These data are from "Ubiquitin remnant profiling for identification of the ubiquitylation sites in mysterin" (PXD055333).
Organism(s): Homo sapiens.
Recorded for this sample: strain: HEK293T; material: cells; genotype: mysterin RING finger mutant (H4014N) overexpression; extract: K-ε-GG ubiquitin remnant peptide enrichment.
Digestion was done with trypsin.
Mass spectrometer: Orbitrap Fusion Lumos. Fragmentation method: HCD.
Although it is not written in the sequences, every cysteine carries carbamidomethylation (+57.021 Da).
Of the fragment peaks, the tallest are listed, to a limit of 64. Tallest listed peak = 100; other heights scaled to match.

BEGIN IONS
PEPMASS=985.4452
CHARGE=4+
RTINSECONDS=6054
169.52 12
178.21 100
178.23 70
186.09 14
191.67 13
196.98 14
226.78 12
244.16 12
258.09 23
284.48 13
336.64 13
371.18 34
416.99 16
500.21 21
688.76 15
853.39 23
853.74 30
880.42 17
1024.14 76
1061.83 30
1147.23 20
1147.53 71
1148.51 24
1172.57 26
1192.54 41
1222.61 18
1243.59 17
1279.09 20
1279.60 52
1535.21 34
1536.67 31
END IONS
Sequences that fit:
  GGAEGQPCLPGGDWPACAQK(+114.04)IMDHVEESLCSAATPK - 0.60
  none of these - 0.40
Neutral mass: 3937.752 Da
Peak assignments:
ion	m/z
y2	244.16
y11	1192.54
y22 2+	1279.09
y27 2+	1535.21
b3	186.09
b6	500.21